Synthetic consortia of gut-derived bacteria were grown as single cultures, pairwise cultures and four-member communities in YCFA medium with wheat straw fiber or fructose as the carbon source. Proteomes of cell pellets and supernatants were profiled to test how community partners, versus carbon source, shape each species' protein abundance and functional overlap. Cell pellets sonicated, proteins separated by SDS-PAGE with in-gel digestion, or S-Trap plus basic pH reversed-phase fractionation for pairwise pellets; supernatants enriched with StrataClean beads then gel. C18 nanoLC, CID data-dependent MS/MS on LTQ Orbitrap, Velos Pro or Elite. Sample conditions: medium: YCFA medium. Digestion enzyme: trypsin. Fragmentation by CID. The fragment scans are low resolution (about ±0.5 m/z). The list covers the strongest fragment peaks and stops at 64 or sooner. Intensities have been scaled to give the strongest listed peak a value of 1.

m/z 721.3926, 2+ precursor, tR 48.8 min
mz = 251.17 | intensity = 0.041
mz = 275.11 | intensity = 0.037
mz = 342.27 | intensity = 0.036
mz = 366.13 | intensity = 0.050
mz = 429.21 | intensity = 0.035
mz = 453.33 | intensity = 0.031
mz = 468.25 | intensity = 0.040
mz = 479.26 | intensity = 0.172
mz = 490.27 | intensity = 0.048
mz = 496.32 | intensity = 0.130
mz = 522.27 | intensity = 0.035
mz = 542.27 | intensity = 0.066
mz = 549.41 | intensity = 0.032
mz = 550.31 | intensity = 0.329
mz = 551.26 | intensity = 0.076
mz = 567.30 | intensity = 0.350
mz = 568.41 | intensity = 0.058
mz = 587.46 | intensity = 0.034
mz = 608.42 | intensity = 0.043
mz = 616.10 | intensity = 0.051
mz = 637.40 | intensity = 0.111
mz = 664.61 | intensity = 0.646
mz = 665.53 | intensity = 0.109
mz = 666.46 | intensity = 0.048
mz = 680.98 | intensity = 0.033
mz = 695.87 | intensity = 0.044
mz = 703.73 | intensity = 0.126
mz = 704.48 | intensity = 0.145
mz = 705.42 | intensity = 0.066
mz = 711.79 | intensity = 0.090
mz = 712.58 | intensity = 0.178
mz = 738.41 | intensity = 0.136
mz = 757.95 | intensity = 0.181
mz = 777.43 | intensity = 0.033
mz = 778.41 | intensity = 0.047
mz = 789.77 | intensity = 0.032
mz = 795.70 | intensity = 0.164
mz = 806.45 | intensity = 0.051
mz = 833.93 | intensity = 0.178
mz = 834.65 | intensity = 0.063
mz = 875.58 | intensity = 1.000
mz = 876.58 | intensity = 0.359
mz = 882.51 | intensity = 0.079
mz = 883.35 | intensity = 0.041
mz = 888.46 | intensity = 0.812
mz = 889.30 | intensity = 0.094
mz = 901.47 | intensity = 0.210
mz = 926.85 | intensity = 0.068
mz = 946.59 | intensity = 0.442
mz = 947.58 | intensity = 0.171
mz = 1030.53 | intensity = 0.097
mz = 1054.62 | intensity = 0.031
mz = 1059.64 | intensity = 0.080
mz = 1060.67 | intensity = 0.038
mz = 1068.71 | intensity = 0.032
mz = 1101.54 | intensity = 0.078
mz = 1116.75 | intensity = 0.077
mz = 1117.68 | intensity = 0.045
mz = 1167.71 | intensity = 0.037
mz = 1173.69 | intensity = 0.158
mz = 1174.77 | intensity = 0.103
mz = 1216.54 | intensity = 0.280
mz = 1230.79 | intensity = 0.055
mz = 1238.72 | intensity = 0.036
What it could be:
1. NPGGGLAPIGGYIAGK, 99%
Modified residues: none
Matched intensity: 58%
Assignments: 875.58 y9 | 664.61 y15^2 | 946.59 y10 | 876.58 y9 M+1 | 567.30 b7 | 550.31 b7-17 | 712.58 prec-18^2 | 479.26 b6-17 | 947.58 y10 M+1 | 1173.69 y13 | 496.32 b6 | 1174.77 y13 M+1 | 1059.64 y11 | 1116.75 y12 | 834.65 b10 | 568.41 b7 M+1 | 1230.79 y14 | 616.10 y14^2 | 366.13 b5-17 | 778.41 y8 | 1117.68 y12 M+1 | 608.42 y6 | 251.17 b3-18 | 468.25 a6 | 1060.67 y11 M+1 | 1167.71 b13 | 275.11 y3 | 1238.72 b14 | 587.46 y13^2 | 777.43 b9 | 549.41 b7-18 | 1054.62 b12